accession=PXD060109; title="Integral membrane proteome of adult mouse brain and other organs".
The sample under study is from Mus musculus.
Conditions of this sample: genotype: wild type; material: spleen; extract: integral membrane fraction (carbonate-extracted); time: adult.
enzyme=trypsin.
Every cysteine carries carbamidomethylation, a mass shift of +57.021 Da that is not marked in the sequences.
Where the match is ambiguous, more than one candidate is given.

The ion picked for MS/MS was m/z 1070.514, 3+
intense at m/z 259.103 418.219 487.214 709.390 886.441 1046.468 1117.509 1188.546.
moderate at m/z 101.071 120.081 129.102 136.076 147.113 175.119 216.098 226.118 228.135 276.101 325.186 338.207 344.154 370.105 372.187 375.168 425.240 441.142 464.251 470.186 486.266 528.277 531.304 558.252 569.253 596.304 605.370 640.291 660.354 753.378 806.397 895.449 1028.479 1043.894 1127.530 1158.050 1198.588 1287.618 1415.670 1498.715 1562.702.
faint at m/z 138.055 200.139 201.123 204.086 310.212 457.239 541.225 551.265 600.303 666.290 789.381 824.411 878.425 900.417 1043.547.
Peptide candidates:
1. (-17.03)-QLISGNLDAPEGGLDAIM(+15.99)QVAACPEEIGWR (confidence 0.99)
PTMs: cyclisation to pyroglutamate on the N-terminus and oxidation on M18
Formula: C138H217N37O47S2
Share of listed intensity explained: 68%
Bond coverage: 18 of 29
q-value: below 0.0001
Species: Mus musculus
Residues whose order the peaks leave open: Q1-I3, G5-N6, P10-I17, G28-W29
Peaks accounted for: y1 (175.119), y3 (418.219), y4 (531.304), y5 (660.354), y6 (789.381), y7 (886.441), y8 (1046.468), y9 (1117.509), y10 (1188.546), y11 (1287.618), y12 (1415.670), y13 (1562.702), y21^2 (1158.050), b3 (338.207), b4 (425.240), b6 (596.304), b7 (709.390), b8 (824.411), b9 (895.449), y13-CH4SO (1498.715), b5-H2O (464.251), b8-H2O (806.397), b9-NH3 (878.425), a3 (310.212), int(NL-CO) (200.139), int(IS) (201.123), int(NL) (228.135), int(SGN) (259.103), int(M(+15.99)Q) (276.101), int(ISGN) (372.187), int(M(+15.99)QV) (375.168), int(PEGGLD) (569.253), imm(Q) (101.071)